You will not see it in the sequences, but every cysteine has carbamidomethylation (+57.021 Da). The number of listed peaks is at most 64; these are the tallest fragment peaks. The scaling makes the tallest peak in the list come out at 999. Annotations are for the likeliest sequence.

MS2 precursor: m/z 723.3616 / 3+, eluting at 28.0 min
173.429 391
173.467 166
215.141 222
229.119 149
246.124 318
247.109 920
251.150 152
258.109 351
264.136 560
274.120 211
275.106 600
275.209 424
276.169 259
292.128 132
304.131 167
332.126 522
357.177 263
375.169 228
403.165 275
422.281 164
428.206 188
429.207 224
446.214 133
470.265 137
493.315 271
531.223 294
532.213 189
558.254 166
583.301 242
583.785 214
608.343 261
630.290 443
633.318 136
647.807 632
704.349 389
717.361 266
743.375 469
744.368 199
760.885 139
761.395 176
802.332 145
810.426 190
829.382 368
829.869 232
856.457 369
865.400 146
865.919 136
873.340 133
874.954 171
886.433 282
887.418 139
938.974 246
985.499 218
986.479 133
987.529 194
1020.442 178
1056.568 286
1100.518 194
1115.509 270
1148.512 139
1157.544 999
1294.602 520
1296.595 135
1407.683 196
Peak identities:
1157.544,y10
647.807,y11++
275.106,b2-NH3
264.136,a2
332.126,b3-NH3
1294.602,y11
743.375,b7-H2O
630.290,b6-H2O
275.209,y2
704.349,y12++
856.457,b8-H2O
829.382,b15-H2O++
258.109,internal-GAE
531.223,b5-H2O
886.433,y7
403.165,b4-NH3
493.315,y4
717.361,prec-H2O+++
357.177,internal-GAEV
608.343,y5
276.169,internal-FK
938.974,y17++
829.869,b15-NH3++
985.499,y8
583.785,b11-NH3++
274.120,b2-H2O
744.368,b7-NH3
1407.683,y12
1100.518,y9
810.426,y14++
532.213,b5-NH3
761.395,b7
874.954,y15++
422.281,y3
251.150,internal-LH
229.119,internal-EV
865.400,b16-NH3++
760.885,y13++
633.318,b12-NH3++
292.128,b2
Best candidate: QYGAEVILHGDVYDDAFKK (near certain, 99%)
Modified residues: none
Monoisotopic mass: 2167.0586 Da
Precursor error: +2.0 ppm
Share of listed intensity explained: 69%
Cleavages seen: 14 of 18
Measured neutral mass: 2167.063 Da

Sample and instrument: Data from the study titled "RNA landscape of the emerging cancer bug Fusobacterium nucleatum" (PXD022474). Source species: Fusobacterium nucleatum subsp. nucleatum ATCC 23726. The sample: strain: ATCC 23726. The enzyme used for digestion was trypsin. Run on Orbitrap Fusion, fragmented with HCD.